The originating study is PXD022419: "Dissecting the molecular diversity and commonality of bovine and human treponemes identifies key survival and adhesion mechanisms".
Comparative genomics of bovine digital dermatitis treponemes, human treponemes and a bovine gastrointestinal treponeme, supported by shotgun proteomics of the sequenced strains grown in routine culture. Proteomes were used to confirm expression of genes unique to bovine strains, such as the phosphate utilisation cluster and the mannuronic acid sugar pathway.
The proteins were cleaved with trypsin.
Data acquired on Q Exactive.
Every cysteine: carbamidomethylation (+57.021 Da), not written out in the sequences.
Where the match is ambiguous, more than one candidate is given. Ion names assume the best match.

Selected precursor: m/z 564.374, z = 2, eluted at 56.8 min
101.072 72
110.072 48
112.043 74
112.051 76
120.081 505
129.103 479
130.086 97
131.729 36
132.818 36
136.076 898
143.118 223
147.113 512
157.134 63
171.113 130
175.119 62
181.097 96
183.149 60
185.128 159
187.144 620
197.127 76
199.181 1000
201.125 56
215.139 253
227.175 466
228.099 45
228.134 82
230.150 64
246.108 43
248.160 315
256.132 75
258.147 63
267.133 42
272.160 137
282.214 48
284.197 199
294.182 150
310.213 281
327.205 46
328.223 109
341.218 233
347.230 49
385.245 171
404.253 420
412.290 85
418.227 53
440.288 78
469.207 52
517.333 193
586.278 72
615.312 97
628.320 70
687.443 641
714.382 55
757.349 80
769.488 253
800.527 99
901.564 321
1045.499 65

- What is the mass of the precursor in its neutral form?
  The m/z less the proton mass (1.00728), all multiplied by 2, is 1126.733 Da.

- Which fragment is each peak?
  147.11 is y1, 248.16 is y2, 347.23 is y3, 404.25 is y4, 517.33 is y5, 687.44 is y7, 800.53 is y8, 901.56 is y9, 227.18 is b2, 328.22 is b3, 129.10 is y1-18, 130.09 is y1-17, 230.15 is y2-18, 310.21 is b3-18, 199.18 is a2, 143.12 is IG-28 internal, 171.11 is IG internal, 187.14 is LT-28 internal, 197.13 is LT-18 internal, 201.13 is VT internal, 215.14 is LT internal, 258.15 is GVT internal, 272.16 is TIG internal, 284.20 is IGI internal, 341.22 is GIIG internal, 385.25 is LTIG internal

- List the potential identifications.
  1. LLTIGIIGVTK (prob. 99%)